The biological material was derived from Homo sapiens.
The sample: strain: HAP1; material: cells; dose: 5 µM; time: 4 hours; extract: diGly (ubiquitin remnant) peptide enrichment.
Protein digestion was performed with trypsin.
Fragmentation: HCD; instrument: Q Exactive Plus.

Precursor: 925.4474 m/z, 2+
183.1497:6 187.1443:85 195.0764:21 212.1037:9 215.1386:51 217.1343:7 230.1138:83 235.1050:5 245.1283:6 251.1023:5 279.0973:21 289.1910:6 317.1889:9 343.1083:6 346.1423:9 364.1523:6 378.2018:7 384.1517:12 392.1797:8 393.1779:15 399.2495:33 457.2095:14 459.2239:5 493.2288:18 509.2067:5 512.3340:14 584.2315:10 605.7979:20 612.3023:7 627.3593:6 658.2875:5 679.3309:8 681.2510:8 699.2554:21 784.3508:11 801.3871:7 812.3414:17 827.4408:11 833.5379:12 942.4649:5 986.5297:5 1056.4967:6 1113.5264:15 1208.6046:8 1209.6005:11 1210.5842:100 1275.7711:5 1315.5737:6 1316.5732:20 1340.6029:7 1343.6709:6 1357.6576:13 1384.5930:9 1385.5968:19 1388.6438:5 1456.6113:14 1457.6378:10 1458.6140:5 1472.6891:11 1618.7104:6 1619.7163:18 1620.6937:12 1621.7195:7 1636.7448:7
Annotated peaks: {"399.2495": "y3", "512.3340": "y4", "627.3593": "y5", "827.4408": "y7", "942.4649": "y8", "1056.4967": "y9", "1113.5264": "y10", "1210.5842": "y11", "605.7979": "y11++", "1357.6576": "y12", "679.3309": "y12++", "1472.6891": "y13", "215.1386": "b2", "378.2018": "b3", "493.2288": "b4", "1618.7104": "y14-NH3", "187.1443": "a2", "217.1343": "int FP-CO", "245.1283": "int FP", "251.1023": "int YD-CO", "279.0973": "int YD", "384.1517": "int PGND", "392.1797": "int LYD", "584.2315": "int PGNDAE"}
Peptide call: TLYDFPGNDAEDLPFK[Label:13C(6)15N(2)] 0.99
Chemical formula: C79[13C]6H120N16[15N]2O28; Monoisotopic mass: 1848.8661 Da; Error: +7.6 ppm; Matched intensity: 51%; Cleavages seen: 11 of 15; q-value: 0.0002; From protein: Crk-like protein (CRKL, P46109); Observed mass: 1848.880 Da; Stretches of unproven order: T1-L2, A10-E11, P14-K16